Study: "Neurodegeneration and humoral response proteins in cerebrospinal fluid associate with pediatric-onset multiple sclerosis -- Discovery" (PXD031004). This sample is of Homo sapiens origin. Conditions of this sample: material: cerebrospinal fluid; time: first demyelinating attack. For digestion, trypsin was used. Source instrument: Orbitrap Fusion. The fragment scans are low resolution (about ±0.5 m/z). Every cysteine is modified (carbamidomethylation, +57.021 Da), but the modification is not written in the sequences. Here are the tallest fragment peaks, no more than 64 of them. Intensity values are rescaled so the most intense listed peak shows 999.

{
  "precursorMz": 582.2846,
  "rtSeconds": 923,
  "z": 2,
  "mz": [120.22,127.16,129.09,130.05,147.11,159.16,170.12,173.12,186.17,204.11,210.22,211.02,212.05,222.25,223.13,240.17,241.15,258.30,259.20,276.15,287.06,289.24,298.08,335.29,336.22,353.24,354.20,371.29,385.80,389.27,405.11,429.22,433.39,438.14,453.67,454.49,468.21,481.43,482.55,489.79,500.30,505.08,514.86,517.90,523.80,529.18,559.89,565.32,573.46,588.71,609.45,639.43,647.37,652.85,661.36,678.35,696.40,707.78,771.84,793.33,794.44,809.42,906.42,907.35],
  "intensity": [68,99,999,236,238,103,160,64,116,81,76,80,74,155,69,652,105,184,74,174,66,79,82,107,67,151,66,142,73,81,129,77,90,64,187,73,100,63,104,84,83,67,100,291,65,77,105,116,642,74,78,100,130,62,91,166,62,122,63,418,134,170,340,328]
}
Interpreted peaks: y_1-H2O (129.09), y_1 (147.11), b_2-H2O (240.17), y_2 (276.15), b_3-H2O (353.24), b_3 (371.29), y_3 (389.27), y_7^2 (453.67), b_4-H2O (468.21), y_4-H2O (500.30), y_8^2 (517.90), precursor-H2O^2 (573.46), y_5 (678.35), y_6 (793.33), y_6+i (794.44), y_7 (906.42)
Interpretation: EKLDCELQ[Deamidated]K
Match confidence: 0.99
Alternatives: n/a
PTMs: deamidation on Q8 | Calculated mass: 1162.5540 Da | Share of listed intensity explained: 50% | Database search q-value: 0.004 | From protein: Calsyntenin-1 (CLSTN1, O94985) | Protein's organism: Homo sapiens | Measured neutral mass: 1162.555 Da | Order taken from the database: C5-E6